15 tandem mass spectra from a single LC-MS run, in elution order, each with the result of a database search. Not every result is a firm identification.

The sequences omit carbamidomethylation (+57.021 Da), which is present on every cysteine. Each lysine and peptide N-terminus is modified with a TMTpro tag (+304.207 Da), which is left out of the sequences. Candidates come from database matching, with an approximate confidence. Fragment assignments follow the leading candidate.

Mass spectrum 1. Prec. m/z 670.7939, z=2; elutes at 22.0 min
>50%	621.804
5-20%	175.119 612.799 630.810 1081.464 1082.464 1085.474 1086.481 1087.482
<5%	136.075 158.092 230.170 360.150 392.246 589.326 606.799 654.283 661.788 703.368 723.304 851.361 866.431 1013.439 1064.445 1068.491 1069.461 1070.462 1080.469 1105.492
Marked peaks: 621.804 (precursor-H3PO4++) | 175.119 (y1) | 654.283 (y6) | 1068.491 (b8-H3PO4) | 589.326 (b3-H3PO4) | 136.075 (imm Y) | 661.788 (precursor-H2O++) | 703.368 (b5-H3PO4) | 866.431 (b6-H3PO4) | 158.092 (y1-NH3) | 360.150 (y3-NH3) | 851.361 (y8-H3PO4) | 392.246 (b1) | 723.304 (y7-H3PO4)
Likeliest peptide: SQS[Phospho]GGYSDR (secure)
Molecular formula: C45[13C]7H83N14[15N]2O23P
Error: +0.2 ppm
Source protein: Cold-inducible RNA-binding protein (CIRBP, Q14011)
Observed mass: 1339.573 Da

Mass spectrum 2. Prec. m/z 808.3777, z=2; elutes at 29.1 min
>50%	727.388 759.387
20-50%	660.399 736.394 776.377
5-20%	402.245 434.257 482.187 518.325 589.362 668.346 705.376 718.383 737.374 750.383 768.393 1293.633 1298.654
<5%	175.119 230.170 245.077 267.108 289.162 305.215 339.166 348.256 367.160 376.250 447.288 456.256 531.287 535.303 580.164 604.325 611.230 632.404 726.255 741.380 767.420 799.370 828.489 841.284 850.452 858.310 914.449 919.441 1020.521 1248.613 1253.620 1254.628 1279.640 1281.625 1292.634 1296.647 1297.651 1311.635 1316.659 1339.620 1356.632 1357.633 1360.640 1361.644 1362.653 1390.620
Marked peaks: 759.387 (precursor-H3PO4++) | 776.377 (precursor-CH4SO++) | 750.383 (y6-NH3) | 668.346 (y5) | 434.257 (b1) | 402.245 (y3) | 175.119 (y1) | 604.325 (b3-H3PO4) | 850.452 (y7-CH4SO) | 767.420 (y6) | 531.287 (y4) | 914.449 (y7) | 535.303 (b2) | 305.215 (cleaved tag) | 799.370 (precursor-H2O++) | 289.162 (y2)
Likeliest peptide: ETS[Phospho]M[Oxidation]VHELNR (secure)
Molecular formula: C57[13C]7H108N17[15N]2O25PS
Error: +0.7 ppm
Source protein: Protein transport protein Sec61 subunit alpha isoform 1 (SEC61A1, P61619)
Observed mass: 1614.741 Da

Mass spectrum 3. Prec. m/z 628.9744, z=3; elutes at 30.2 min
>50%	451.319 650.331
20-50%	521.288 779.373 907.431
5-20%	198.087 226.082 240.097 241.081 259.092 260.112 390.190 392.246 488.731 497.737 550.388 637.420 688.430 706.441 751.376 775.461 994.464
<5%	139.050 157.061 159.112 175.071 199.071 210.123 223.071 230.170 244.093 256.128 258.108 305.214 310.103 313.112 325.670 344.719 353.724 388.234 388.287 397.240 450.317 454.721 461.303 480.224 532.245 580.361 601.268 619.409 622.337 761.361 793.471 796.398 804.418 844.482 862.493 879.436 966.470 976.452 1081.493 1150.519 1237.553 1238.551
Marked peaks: 451.319 (y1) | 650.331 (b3) | 779.373 (b4) | 907.431 (b5) | 521.288 (b2) | 550.388 (y2) | 994.464 (b6) | 240.097 (int(EQ-H2O)) | 706.441 (y4-H3PO4) | 392.246 (b1) | 637.420 (y3) | 241.081 (int(EE-H2O)) | 751.376 (a4) | 259.092 (int(EE)) | 353.724 (y4-H3PO4++) | 157.061 (int(SS-H2O)) | 397.240 (y5-H3PO4++) | 622.337 (a3) | 879.436 (a5) | 1081.493 (b7) | 305.214 (cleaved tag) | 619.409 (y3-H2O) | 976.452 (b6-H2O) | 175.071 (int(SS)) | 258.108 (int(EQ)) | 793.471 (y5-H3PO4) | 1238.551 (b9-H3PO4 M+1) | 761.361 (b4-H2O) | 1237.553 (b9-H3PO4) | 966.470 (a6) | 804.418 (y4) | 1150.519 (b8-H3PO4)
Likeliest peptide: SEEEQSSS[Phospho]SVK (probable)
Molecular formula: C62[13C]14H128N15[15N]4O33P
Error: +0.2 ppm
Source protein: Heterogeneous nuclear ribonucleoproteins C1/C2 (HNRNPC, P07910)
Observed mass: 1883.901 Da

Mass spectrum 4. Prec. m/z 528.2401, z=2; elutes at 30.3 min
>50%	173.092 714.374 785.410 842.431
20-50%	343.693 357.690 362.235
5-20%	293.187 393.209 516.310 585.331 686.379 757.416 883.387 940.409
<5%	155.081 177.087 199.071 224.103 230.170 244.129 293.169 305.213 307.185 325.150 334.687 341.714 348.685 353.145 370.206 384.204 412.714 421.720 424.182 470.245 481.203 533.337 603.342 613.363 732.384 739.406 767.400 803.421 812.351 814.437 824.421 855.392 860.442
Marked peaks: 173.092 (y2) | 785.410 (b6-H3PO4) | 842.431 (b7-H3PO4) | 714.374 (b5-H3PO4) | 362.235 (b1) | 585.331 (b4-H3PO4) | 516.310 (b3) | 883.387 (b6) | 940.409 (b7) | 244.129 (y3) | 812.351 (b5) | 855.392 (a6) | 305.213 (cleaved tag) | 155.081 (y2-H2O)
Likeliest peptide: GPGS[Phospho]EAGP (secure)
Molecular formula: C35[13C]7H68N9[15N]2O18P
Error: -0.0 ppm
Source protein: Catechol O-methyltransferase (COMT, P21964)
Observed mass: 1054.466 Da

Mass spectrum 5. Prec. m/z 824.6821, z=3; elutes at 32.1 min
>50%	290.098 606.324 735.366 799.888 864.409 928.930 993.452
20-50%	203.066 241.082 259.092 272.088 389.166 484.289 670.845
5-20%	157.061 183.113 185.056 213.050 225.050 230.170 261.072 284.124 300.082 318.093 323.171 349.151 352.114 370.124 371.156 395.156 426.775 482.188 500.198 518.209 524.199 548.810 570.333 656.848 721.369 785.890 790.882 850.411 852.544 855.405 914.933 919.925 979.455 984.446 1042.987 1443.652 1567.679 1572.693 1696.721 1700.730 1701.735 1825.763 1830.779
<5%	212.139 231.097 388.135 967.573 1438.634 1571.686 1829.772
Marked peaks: 928.930 (b10++) | 864.409 (b9++) | 799.888 (b8++) | 993.452 (b11++) | 290.098 (y3-H3PO4) | 735.366 (b7++) | 606.324 (b5++) | 670.845 (b6++) | 389.166 (y4-H3PO4) | 241.082 (int(EE-H2O)) | 484.289 (b3++) | 259.092 (int(EE)) | 203.066 (y2-H2O) | 426.775 (b2++) | 548.810 (b4++) | 984.446 (b11-H2O++) | 919.925 (b10-H2O++) | 855.405 (b9-H2O++) | 370.124 (int(EEE-H2O)) | 518.209 (y5-H3PO4) | 790.882 (b8-H2O++) | 1042.987 (b12++) | 852.544 (b2) | 388.135 (int(EEE)) | 231.097 (int(EE-CO)) | 967.573 (b3)
Likeliest peptide: KDDEDEEEEEEVS[Phospho]DS (probable); or KDDEDEEEEEEVSDS[Phospho] (outside chance)
Molecular formula: C84[13C]14H153N18[15N]4O49P
Error: -0.0 ppm
Source protein: Smad nuclear-interacting protein 1 (SNIP1, Q8TAD8)
Observed mass: 2471.024 Da

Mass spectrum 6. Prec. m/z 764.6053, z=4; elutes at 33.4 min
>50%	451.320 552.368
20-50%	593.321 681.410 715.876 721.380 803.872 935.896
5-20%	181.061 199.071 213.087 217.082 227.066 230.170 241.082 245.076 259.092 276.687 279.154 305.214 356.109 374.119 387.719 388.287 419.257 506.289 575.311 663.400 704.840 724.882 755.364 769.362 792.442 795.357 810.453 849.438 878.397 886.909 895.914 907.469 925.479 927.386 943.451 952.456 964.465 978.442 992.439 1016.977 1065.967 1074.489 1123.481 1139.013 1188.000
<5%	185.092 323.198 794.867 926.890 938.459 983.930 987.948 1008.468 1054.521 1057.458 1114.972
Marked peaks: 552.368 (y2) | 451.320 (y1) | 803.872 (b12-H3PO4++) | 681.410 (y3) | 935.896 (b14-H2O++) | 721.380 (b4) | 593.321 (b3) | 245.076 (int(ED)) | 992.439 (b15-H2O++) | 663.400 (y3-H2O) | 1065.967 (b16++) | 925.479 (y5) | 964.465 (b6) | 1016.977 (b16-H3PO4++) | 506.289 (b2) | 1074.489 (b17-H3PO4++) | 575.311 (b3-H2O) | 419.257 (b1) | 895.914 (b14-H3PO4++) | 704.840 (b10++) | 217.082 (int(ED-CO)) | 1123.481 (b17++) | 769.362 (b11++) | 227.066 (int(ED-H2O)) | 810.453 (y4) | 952.456 (b15-H3PO4++) | 276.687 (y2++) | 792.442 (y4-H2O) | 305.214 (cleaved tag) | 907.469 (y5-H2O) | 241.082 (int(EE-H2O)) | 374.119 (int(EDE)) | 849.438 (b5) | 1139.013 (b18-H3PO4++) | 356.109 (int(EDE-H2O)) | 1188.000 (b18++) | 259.092 (int(EE)) | 185.092 (int(PS)) | 1057.458 (b16-NH3++) | 1114.972 (b17-NH3++) | 1054.521 (y6)
Likeliest peptide: NSSQQDNSSRES[Phospho]PSLEDEETK (probable)
Molecular formula: C107[13C]14H198N31[15N]4O54P
Error: +0.3 ppm
Source protein: Remodeling and spacing factor 1 (RSF1, Q96T23)
Observed mass: 3054.392 Da

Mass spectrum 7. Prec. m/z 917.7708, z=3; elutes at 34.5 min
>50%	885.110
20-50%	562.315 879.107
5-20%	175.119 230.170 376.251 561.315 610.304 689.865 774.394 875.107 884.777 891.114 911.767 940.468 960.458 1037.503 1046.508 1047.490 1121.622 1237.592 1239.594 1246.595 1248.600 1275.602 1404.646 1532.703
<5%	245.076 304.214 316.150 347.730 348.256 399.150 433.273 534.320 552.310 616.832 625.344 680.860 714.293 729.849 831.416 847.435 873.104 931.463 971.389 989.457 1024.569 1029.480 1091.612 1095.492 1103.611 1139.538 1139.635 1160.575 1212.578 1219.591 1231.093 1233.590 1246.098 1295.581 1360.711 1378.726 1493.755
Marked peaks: 885.110 (precursor-H3PO4+++) | 562.315 (b3) | 1121.622 (y8-H3PO4) | 774.394 (b5) | 1275.602 (b10) | 561.315 (y8-H3PO4++) | 960.458 (b7) | 1532.703 (b12) | 376.251 (b1) | 940.468 (y15-H3PO4++) | 689.865 (y10-H3PO4++) | 1046.508 (y17-H3PO4++) | 1404.646 (b11) | 175.119 (y1) | 610.304 (y8++) | 1047.490 (b8) | 911.767 (precursor-H2O+++) | 1029.480 (b8-H2O) | 931.463 (y5-NH3) | 347.730 (y3++) | 1219.591 (y8) | 534.320 (a3) | 831.416 (b6) | 433.273 (b2) | 1160.575 (b9) | 1378.726 (y10-H3PO4) | 304.214 (y2++) | 399.150 (int(GEPD)) | 625.344 (y9-H3PO4++) | 989.457 (y15++) | 1493.755 (y11-H3PO4) | 1139.538 (y19-H3PO4++) | 729.849 (y10-H2O++) | 847.435 (y13-H3PO4++) | 348.256 (a1) | 1024.569 (y7-H3PO4) | 316.150 (int(SLD)) | 1095.492 (y17++) | 245.076 (int(DE))
Likeliest peptide: AGEPDGESLDEQPSSSS[Phospho]SKR (outside chance); or AGEPDGESLDEQPSSS[Phospho]SSKR (outside chance); or AGEPDGESLDEQPS[Phospho]SSSSKR (outside chance); or AGEPDGESLDEQPSS[Phospho]SSSKR (outside chance)
Source protein: Cdc42 effector protein 4 (CDC42EP4, Q9H3Q1)
Observed mass: 2750.291 Da

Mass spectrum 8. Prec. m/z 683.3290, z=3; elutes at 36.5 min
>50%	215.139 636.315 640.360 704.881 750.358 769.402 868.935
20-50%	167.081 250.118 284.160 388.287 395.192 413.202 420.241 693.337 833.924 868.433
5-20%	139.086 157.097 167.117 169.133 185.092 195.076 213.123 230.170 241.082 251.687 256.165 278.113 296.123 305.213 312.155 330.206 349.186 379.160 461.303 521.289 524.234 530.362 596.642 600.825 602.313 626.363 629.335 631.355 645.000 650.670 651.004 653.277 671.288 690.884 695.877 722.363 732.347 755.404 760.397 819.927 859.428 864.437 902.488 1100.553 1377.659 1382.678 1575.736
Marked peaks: 215.139 (y2) | 769.402 (b9++) | 704.881 (b8++) | 640.360 (b7++) | 750.358 (b5) | 868.935 (b11-H3PO4++ M+1) | 636.315 (b3) | 868.433 (b11-H3PO4++) | 284.160 (y3-H3PO4) | 693.337 (b4) | 420.241 (b1) | 833.924 (b10++) | 413.202 (y4-H3PO4) | 305.213 (cleaved tag) | 732.347 (b5-H2O) | 631.355 (b7-H2O++) | 760.397 (b9-H2O++) | 600.825 (y8-H3PO4++) | 695.877 (b8-H2O++) | 651.004 (precursor-H3PO4+++ M+1) | 521.289 (b2) | 629.335 (y9-H3PO4++) | 722.363 (a5) | 671.288 (y6-H3PO4) | 530.362 (int(PK)) | 650.670 (precursor-H3PO4+++)
Likeliest peptide: DTDGGPKEEES[Phospho]PV (secure)
Molecular formula: C71[13C]14H137N16[15N]4O35P
Error: +0.4 ppm
Source protein: Monocarboxylate transporter 1 (SLC16A1, P53985)
Observed mass: 2046.965 Da

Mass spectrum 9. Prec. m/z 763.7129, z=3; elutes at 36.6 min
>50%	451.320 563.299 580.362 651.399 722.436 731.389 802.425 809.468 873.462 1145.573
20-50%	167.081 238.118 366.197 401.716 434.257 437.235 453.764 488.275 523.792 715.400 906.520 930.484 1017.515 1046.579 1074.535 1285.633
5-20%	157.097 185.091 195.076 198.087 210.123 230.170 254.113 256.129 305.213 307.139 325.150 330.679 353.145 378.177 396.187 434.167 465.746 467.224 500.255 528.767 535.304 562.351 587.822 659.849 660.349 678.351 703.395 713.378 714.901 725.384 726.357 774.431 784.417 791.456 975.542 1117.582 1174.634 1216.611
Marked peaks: 651.399 (y3) | 580.362 (y2) | 802.425 (b5) | 451.320 (y1) | 731.389 (b4) | 563.299 (b2) | 873.462 (b6) | 1145.573 (b10) | 722.436 (y4) | 809.468 (y5) | 906.520 (y6) | 1285.633 (b12-H3PO4) | 1046.579 (y8-H3PO4) | 167.081 (int(PS-H2O)) | 523.792 (y8-H3PO4++) | 1074.535 (b9) | 434.257 (b1) | 453.764 (y6++) | 930.484 (b7) | 488.275 (y7-H3PO4++) | 1017.515 (b8) | 238.118 (int(PSA-H2O)) | 1216.611 (b11) | 975.542 (y7-H3PO4) | 562.351 (y2-H2O) | 703.395 (a4) | 157.097 (int(PS-CO)) | 305.213 (cleaved tag) | 185.091 (int(PS)) | 774.431 (a5) | 1117.582 (a10) | 1174.634 (y10-H3PO4) | 713.378 (b4-H2O) | 256.129 (int(PSA)) | 660.349 (b3) | 791.456 (y5-H2O) | 535.304 (a2) | 587.822 (y10-H3PO4++) | 784.417 (b5-H2O) | 659.849 (y12-H3PO4++)
Likeliest peptide: EEPAAAGSGAAS[Phospho]PSAAEK (secure)
Molecular formula: C81[13C]14H156N21[15N]4O37P
Error: -0.6 ppm
Source protein: Myristoylated alanine-rich C-kinase substrate (MARCKS, P29966)
Observed mass: 2288.117 Da

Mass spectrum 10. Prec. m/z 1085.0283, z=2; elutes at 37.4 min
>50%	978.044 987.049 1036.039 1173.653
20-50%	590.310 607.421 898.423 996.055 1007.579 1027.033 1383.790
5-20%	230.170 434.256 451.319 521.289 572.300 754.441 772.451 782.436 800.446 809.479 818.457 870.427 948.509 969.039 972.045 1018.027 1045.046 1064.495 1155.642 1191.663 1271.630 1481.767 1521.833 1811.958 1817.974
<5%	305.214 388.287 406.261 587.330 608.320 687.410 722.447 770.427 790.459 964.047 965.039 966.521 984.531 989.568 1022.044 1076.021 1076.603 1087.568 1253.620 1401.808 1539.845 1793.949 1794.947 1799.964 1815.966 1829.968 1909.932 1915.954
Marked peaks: 1173.653 (y8-H3PO4) | 1036.039 (precursor-H3PO4++) | 1007.579 (y6) | 590.310 (b3-H3PO4) | 1383.790 (y10-H3PO4) | 898.423 (b5) | 607.421 (y2) | 434.256 (b1) | 1271.630 (y8) | 800.446 (b5-H3PO4) | 870.427 (a5) | 1064.495 (b7-H3PO4) | 1481.767 (y10) | 809.479 (y4) | 521.289 (b2) | 451.319 (y1) | 305.214 (cleaved tag) | 722.447 (y3) | 587.330 (y8-H3PO4++) | 989.568 (y6-H2O) | 1253.620 (y8-H2O) | 406.261 (a1) | 1076.021 (precursor-H2O++) | 1076.603 (y7-H3PO4)
Likeliest peptide: ESS[Phospho]PIPS[Phospho]PTSDRK (probable)
Molecular formula: C74[13C]14H149N19[15N]4O35P2
Error: +0.4 ppm
Source protein: Spectrin beta chain, non-erythrocytic 1 (SPTBN1, Q01082)
Observed mass: 2168.042 Da

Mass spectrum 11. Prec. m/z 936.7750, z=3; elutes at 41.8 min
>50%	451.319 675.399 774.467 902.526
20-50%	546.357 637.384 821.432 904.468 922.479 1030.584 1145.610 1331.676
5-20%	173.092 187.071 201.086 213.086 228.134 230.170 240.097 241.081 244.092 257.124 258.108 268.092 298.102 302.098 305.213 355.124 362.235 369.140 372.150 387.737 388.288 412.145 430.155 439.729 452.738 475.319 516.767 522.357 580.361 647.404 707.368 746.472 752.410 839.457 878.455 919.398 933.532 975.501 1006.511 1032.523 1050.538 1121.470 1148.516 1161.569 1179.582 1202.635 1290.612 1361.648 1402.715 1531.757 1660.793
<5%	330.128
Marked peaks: 675.399 (b4) | 774.467 (b5) | 902.526 (b6) | 451.319 (y1) | 637.384 (y3) | 1331.676 (b10) | 922.479 (y6-H3PO4) | 546.357 (b3) | 1030.584 (b7) | 1145.610 (b8) | 821.432 (y5-H3PO4) | 475.319 (b2) | 201.086 (int(AE)) | 1050.538 (y8-H3PO4) | 752.410 (y4) | 1402.715 (b11) | 187.071 (int(GE)) | 580.361 (y2) | 362.235 (b1) | 240.097 (int(GEA-H2O)) | 1660.793 (b13) | 1148.516 (y8) | 1531.757 (b12) | 746.472 (a5) | 244.092 (int(QD)) | 305.213 (cleaved tag) | 257.124 (int(QQ)) | 647.404 (a4) | 258.108 (int(GEA)) | 228.134 (int(VQ)) | 1202.635 (b9) | 173.092 (int(AT)) | 430.155 (int(QDGE)) | 302.098 (int(DGE)) | 1179.582 (y9-H3PO4) | 372.150 (int(QQD)) | 330.128 (int(EAE))
Likeliest peptide: GLAEVQQDGEAEEGATS[Phospho]DGEK (favoured); or GLAEVQQDGEAEEGAT[Phospho]SDGEK (outside chance)
Source protein: A-kinase anchor protein 12 (AKAP12, Q02952)
Observed mass: 2807.303 Da

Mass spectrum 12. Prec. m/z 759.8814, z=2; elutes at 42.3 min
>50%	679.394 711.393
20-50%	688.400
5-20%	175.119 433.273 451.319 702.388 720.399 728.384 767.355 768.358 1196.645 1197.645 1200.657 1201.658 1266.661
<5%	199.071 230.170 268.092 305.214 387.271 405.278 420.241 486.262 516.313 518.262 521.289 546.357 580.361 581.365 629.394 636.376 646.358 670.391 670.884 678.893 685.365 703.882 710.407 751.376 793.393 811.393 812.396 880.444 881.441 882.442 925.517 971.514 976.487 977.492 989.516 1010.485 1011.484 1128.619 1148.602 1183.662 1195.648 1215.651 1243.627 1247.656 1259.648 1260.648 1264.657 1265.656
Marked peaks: 175.119 (y1) | 433.273 (b1) | 629.394 (b3-H3PO4) | 516.313 (y4) | 387.271 (y3) | 546.357 (b2) | 305.214 (cleaved tag) | 405.278 (a1)
Likeliest peptide: QIT[Phospho]M[Oxidation]EELVR (probable)
Molecular formula: C55[13C]7H109N14[15N]2O23PS
Error: -0.2 ppm
Source protein: Plectin (PLEC, Q15149)
Observed mass: 1517.748 Da

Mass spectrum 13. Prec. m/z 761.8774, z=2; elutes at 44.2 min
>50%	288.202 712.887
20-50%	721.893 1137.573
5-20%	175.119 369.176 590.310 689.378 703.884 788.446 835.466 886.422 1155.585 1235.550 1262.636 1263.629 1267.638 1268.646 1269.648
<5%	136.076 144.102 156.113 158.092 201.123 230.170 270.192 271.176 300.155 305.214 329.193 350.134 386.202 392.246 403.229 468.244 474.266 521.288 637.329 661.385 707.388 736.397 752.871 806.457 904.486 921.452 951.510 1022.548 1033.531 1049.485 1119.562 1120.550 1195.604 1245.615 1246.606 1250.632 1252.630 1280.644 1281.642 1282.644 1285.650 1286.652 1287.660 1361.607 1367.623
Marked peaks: 288.202 (y2) | 712.887 (precursor-H3PO4++) | 1137.573 (b8-H3PO4) | 175.119 (y1) | 689.378 (b4-H3PO4) | 590.310 (b3-H3PO4) | 788.446 (b5-H3PO4) | 1235.550 (b8) | 835.466 (y7) | 886.422 (b5) | 271.176 (y2-NH3) | 736.397 (y6) | 637.329 (y5) | 521.288 (b2) | 136.076 (imm Y) | 392.246 (b1) | 951.510 (b6-H3PO4) | 904.486 (y8-H3PO4) | 752.871 (precursor-H2O++) | 158.092 (y1-NH3) | 1033.531 (y9-H3PO4) | 1022.548 (b7-H3PO4) | 403.229 (y3) | 474.266 (y4) | 350.134 (int(YAD)) | 1049.485 (b6) | 300.155 (int(ADI)) | 386.202 (y3-NH3) | 305.214 (cleaved tag) | 270.192 (y2-H2O)
Likeliest peptide: SES[Phospho]VVYADIR (secure)
Molecular formula: C57[13C]7H105N14[15N]2O24P
Error: +0.1 ppm
Source protein: Myelin protein zero-like protein 1 (MPZL1, O95297)
Observed mass: 1521.740 Da

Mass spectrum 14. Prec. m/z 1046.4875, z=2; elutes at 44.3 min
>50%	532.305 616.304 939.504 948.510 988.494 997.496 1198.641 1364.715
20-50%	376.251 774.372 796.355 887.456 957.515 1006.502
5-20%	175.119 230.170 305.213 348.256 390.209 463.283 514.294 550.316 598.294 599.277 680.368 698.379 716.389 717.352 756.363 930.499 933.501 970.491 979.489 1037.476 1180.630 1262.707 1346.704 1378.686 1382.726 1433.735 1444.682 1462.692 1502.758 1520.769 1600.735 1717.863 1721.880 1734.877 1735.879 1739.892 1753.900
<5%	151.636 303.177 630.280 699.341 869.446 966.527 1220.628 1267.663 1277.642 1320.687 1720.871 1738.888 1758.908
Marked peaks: 1364.715 (y13-H3PO4) | 532.305 (b3-H3PO4) | 1198.641 (y11) | 997.496 (precursor-H3PO4++) | 616.304 (y5) | 376.251 (b1) | 774.372 (y7) | 796.355 (b5-H3PO4) | 887.456 (y8) | 1180.630 (y11-H2O) | 390.209 (y3) | 175.119 (y1) | 1462.692 (y13) | 463.283 (b2) | 348.256 (a1) | 599.277 (y5-NH3) | 717.352 (y6) | 970.491 (y9-H2O) | 305.213 (cleaved tag) | 756.363 (y7-H2O) | 1037.476 (precursor-H2O++) | 598.294 (y5-H2O) | 1444.682 (y13-H2O) | 1378.686 (b11-H3PO4) | 303.177 (y2) | 1277.642 (b10-H3PO4) | 869.446 (y8-H2O) | 699.341 (y6-H2O) | 1220.628 (b9-H3PO4) | 1267.663 (y12-H3PO4) | 630.280 (b3)
Likeliest peptide: ASS[Phospho]PS[Phospho]PLTIGTPESQR (probable)
Molecular formula: C76[13C]7H141N21[15N]2O35P2
Error: -0.3 ppm
Source protein: mRNA-decapping enzyme 1A (DCP1A, Q9NPI6)
Observed mass: 2090.960 Da

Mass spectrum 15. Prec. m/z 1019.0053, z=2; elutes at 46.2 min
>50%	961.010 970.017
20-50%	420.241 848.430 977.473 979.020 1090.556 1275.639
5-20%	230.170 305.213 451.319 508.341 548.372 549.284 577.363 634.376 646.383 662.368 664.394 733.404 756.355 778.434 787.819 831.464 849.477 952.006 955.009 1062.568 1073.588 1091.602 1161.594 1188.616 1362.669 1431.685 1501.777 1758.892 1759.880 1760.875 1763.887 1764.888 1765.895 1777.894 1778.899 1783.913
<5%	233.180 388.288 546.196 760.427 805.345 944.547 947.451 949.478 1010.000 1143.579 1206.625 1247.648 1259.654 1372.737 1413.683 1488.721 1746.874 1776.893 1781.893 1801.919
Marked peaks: 970.017 (precursor-H3PO4++) | 848.430 (b5) | 977.473 (b6) | 1090.556 (b7) | 1275.639 (b9) | 420.241 (b1) | 1161.594 (b8) | 508.341 (y2) | 549.284 (b2) | 662.368 (b3) | 733.404 (b4) | 849.477 (y6-H3PO4) | 664.394 (y4-H3PO4) | 451.319 (y1) | 577.363 (y3-H3PO4) | 1091.602 (y8-H3PO4) | 1431.685 (b11-H3PO4) | 305.213 (cleaved tag) | 778.434 (y5-H3PO4) | 1062.568 (a7) | 634.376 (a3) | 1362.669 (b10) | 949.478 (a6) | 947.451 (y6) | 1143.579 (b8-H2O) | 1010.000 (precursor-H2O++) | 1488.721 (y11) | 1206.625 (y9-H3PO4) | 1247.648 (a9)
Likeliest peptide: DELADEIANSS[Phospho]GK (secure)
Molecular formula: C70[13C]14H140N17[15N]4O34P
Error: +0.0 ppm
Source protein: Myosin-9 (MYH9, P35579)
Observed mass: 2035.996 Da

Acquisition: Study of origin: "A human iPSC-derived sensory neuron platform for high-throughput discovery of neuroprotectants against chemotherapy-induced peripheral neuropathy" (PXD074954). Biological source: Homo sapiens. The proteins underwent trypsin digestion. The peptide ions were fragmented by HCD; the mass spectrometer was Orbitrap Ascend.